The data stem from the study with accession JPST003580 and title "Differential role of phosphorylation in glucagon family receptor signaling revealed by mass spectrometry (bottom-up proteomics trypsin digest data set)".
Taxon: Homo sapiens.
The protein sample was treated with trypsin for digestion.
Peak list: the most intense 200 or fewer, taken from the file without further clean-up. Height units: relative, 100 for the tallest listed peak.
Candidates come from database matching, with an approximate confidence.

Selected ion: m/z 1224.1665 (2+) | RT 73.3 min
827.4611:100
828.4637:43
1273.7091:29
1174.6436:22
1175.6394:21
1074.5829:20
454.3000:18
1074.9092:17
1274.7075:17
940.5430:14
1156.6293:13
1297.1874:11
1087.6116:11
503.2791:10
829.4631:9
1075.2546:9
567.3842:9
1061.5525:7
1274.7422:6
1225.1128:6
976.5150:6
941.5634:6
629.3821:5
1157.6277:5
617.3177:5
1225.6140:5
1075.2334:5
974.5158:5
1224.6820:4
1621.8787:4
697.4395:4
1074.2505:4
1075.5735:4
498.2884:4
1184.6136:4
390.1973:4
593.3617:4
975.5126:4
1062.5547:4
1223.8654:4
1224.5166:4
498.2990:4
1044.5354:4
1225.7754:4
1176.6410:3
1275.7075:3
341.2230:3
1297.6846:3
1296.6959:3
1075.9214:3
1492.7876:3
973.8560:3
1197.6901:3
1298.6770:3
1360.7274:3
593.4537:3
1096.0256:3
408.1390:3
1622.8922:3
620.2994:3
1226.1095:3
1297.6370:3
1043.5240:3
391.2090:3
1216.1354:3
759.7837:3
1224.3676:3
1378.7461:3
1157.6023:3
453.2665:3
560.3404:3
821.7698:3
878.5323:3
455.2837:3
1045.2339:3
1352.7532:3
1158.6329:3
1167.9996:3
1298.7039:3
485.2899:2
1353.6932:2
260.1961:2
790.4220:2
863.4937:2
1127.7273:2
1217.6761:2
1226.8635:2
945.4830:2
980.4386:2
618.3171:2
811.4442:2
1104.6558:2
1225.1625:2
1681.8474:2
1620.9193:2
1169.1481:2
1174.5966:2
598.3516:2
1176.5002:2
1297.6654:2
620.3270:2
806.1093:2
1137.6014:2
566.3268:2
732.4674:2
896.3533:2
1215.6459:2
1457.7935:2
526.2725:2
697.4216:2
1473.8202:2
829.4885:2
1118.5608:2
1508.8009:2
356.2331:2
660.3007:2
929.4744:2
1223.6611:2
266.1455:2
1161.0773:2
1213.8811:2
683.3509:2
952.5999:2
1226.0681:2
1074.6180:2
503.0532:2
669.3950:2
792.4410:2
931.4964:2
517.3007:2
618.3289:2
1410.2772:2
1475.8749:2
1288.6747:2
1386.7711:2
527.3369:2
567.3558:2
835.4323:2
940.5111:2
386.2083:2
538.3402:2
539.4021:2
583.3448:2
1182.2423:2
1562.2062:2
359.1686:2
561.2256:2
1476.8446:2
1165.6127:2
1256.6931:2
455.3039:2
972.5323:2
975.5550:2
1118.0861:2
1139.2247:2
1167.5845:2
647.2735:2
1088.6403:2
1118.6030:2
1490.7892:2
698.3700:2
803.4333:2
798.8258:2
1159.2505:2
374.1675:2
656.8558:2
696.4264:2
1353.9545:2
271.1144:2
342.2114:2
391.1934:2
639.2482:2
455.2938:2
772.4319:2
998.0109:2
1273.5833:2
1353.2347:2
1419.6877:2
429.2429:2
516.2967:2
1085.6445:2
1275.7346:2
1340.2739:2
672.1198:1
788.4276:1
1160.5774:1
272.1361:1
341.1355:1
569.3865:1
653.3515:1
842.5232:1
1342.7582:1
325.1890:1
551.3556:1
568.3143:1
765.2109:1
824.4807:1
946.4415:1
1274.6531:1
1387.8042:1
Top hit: LVQLIEDYSLVSFIPLNIQDK
Est. probability: 99%
Mods: none | Theoretical neutral mass: 2446.3359 Da | Precursor error: -7.1 ppm | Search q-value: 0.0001 | Neutral mass: 2446.318 Da | Order taken from the database: L1-V2, P15-L16, Q19-K21
Ion assignments: 341.2230: b(3), 390.1973: y(3), 408.1390: internal EDY, 454.3000: b(4), 455.3039: b(4) isotope, 503.2791: y(4), 566.3268: internal PLNIQ, 567.3842: b(5), 617.3177: y(5), 618.3171: y(5) isotope, 696.4264: b(6), 811.4442: b(7), 827.4611: y(7), 828.4637: y(7) isotope, 829.4631: y(7) 2nd isotope, 940.5430: y(8), 974.5158: b(8), 975.5126: b(8) isotope, 1043.5240: b(9)-H2O, 1044.5354: b(9)-NH3, 1061.5525: b(9), 1062.5547: b(9) isotope, 1087.6116: y(9), 1118.0861: y(19)²⁺, 1156.6293: b(10)-H2O, 1157.6023: b(10)-NH3, 1157.6277: b(10)-H2O isotope, 1158.6329: b(10)-H2O 2nd isotope, 1174.6436: b(10), 1175.6394: b(10) isotope, 1176.6410: b(10) 2nd isotope, 1215.6459: p-NH3²⁺, 1256.6931: b(11)-NH3, 1273.7091: b(11), 1274.7075: b(11) isotope, 1275.7075: b(11) 2nd isotope, 1360.7274: b(12), 1386.7711: y(12), 1473.8202: y(13), 1490.7892: b(13)-NH3